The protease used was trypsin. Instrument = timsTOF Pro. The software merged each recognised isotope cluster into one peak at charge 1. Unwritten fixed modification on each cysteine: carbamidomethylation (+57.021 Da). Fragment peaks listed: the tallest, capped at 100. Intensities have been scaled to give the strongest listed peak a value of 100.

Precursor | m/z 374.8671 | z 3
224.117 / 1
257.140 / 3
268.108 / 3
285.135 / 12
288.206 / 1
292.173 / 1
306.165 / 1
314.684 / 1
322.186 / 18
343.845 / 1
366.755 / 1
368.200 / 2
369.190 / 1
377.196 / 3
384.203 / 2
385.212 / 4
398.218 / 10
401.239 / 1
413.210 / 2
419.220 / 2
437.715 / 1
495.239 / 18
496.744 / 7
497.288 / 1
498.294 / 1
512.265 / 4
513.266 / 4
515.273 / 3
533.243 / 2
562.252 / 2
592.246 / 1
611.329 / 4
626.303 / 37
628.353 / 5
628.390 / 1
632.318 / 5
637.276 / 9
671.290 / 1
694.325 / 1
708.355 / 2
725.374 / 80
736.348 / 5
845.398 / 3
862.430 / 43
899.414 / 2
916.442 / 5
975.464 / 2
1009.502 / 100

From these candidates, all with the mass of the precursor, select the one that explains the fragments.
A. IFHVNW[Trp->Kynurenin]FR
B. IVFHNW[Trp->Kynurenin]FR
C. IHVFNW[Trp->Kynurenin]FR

Choice A, IFHVNW[Trp->Kynurenin]FR. The b and y ions that match come to 10 for A, 7 for B and 7 for C.

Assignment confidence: 90%
What each peak is: 257.14 int(FH-CO), 285.14 int(FH), 306.17 b_5++, 322.19 y_2, 369.19 precursor-NH3+++, 384.20 int(FHV), 398.22 b_3, 495.24 y_3-NH3, 496.74 y_7-NH3++, 497.29 b_4, 512.27 y_3, 611.33 b_5, 626.30 y_4, 708.36 y_5-NH3, 725.37 y_5, 845.40 y_6-NH3, 862.43 y_6, 1009.50 y_7